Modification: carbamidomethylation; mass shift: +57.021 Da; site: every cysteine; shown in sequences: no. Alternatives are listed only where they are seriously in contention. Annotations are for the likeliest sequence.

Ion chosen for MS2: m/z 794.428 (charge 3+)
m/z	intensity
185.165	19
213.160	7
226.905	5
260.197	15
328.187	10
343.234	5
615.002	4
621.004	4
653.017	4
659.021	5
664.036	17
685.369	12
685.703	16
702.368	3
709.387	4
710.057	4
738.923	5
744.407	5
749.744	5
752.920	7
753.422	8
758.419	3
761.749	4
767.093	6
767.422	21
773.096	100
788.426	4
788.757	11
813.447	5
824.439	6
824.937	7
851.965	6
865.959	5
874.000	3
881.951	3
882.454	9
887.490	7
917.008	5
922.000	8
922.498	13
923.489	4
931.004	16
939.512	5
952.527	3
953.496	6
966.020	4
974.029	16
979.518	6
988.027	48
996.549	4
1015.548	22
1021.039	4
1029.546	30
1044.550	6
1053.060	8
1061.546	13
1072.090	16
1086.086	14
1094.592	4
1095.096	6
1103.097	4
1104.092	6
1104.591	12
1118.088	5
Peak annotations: no ion series assigned
Proposed sequence: not identified

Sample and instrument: The proteins underwent trypsin digestion. The instrument in this experiment was Orbitrap Exploris 480; ions were fragmented by HCD.